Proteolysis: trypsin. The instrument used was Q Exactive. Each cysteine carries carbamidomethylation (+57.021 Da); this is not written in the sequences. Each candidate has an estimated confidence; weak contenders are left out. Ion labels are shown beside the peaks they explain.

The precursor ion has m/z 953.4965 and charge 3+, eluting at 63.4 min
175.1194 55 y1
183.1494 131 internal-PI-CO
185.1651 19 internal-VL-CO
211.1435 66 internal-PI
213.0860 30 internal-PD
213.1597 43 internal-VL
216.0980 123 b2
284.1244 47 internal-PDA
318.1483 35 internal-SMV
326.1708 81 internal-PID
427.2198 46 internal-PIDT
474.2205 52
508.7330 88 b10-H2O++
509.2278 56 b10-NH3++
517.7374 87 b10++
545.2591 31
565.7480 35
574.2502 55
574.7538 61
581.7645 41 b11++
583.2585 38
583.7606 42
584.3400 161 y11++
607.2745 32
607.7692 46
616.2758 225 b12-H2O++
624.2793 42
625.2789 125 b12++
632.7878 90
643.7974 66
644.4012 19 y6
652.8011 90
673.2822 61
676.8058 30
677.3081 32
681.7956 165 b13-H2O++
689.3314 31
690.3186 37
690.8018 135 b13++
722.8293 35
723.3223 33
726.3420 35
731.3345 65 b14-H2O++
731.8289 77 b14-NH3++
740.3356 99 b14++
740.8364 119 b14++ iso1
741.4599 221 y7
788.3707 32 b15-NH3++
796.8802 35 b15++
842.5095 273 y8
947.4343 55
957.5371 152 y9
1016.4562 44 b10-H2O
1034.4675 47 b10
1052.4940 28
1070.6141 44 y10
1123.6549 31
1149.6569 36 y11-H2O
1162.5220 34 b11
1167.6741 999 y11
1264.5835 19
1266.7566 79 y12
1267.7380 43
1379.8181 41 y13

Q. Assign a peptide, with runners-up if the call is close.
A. TNPDAAAHQQQSMVLVPIDTPGVTIVR
Confidence: 99%